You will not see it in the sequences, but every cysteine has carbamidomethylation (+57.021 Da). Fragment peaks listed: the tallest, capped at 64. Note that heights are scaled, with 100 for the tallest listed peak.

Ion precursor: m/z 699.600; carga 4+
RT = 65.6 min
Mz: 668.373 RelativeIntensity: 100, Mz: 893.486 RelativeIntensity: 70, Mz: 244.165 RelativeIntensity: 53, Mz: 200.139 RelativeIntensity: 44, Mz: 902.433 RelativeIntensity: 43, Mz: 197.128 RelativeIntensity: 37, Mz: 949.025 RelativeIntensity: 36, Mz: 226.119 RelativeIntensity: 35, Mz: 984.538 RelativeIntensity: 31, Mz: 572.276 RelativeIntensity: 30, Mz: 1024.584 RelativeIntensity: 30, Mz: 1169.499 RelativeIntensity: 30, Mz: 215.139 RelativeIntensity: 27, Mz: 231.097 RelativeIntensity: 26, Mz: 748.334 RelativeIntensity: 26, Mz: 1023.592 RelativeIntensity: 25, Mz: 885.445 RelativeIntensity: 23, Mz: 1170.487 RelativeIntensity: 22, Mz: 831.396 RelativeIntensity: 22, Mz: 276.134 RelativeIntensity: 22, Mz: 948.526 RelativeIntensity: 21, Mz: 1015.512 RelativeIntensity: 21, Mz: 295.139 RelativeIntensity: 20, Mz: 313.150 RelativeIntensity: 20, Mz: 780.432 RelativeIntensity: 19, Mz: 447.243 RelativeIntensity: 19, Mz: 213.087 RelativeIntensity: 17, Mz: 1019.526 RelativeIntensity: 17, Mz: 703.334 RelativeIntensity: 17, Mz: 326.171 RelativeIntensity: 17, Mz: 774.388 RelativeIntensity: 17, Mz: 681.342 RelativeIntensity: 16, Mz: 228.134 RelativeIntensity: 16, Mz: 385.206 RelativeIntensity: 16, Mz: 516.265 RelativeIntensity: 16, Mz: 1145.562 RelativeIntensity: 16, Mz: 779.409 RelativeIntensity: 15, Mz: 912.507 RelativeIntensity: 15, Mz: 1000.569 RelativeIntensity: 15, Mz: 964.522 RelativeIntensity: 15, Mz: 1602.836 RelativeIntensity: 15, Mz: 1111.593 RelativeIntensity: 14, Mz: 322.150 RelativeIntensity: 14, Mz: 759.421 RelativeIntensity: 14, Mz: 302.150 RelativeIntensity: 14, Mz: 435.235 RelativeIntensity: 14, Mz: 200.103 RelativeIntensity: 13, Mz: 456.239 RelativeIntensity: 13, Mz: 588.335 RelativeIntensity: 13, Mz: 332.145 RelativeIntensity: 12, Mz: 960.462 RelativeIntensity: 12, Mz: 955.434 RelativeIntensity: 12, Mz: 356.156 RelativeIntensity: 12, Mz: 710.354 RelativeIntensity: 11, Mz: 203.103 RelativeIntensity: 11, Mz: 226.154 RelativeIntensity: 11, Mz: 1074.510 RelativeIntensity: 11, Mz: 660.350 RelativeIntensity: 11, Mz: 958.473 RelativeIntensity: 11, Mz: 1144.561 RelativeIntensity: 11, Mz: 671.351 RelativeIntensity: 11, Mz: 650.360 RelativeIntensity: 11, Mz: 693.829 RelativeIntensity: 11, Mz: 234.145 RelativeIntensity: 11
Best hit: ITETPSQ[Deamidated]PNSHPIQWNAPQPSHISK, 40%; ITETPSQPNSHPIQWNAPQPSHISK as its M+1 isotope, 30%; ITETPSQPN[Deamidated]SHPIQWNAPQPSHISK, 15%
Taxon: Homo sapiens
Precursor neutral mass: 2794.371 Da
Interpreted peaks, assuming the first:
mz,ion
668.373,y6
893.486,y8
197.128,b2-H2O
215.139,b2
295.139,QPS-H2O internal
313.150,QPS internal
447.243,y8^2+
1019.526,y18^2+
326.171,b3-H2O
779.409,y7-NH3
964.522,y9
1602.836,y14
322.150,SHP internal
435.235,SHPI internal
332.145,TET internal
660.350,PQPSHI internal
650.360,y6-H2O
693.829,b13-NH3^2+
234.145,y2

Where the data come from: Material from Homo sapiens was analysed. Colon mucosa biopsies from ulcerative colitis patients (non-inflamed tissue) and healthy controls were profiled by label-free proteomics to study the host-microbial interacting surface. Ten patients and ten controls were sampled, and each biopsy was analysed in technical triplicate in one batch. Experimental condition: material: colon mucosa biopsy (sigmoid); clinical group: ulcerative colitis (non-inflamed tissue); method: nanoLC C18, Q Exactive Plus, positive DDA, label-free. Precursor fragmentation: HCD.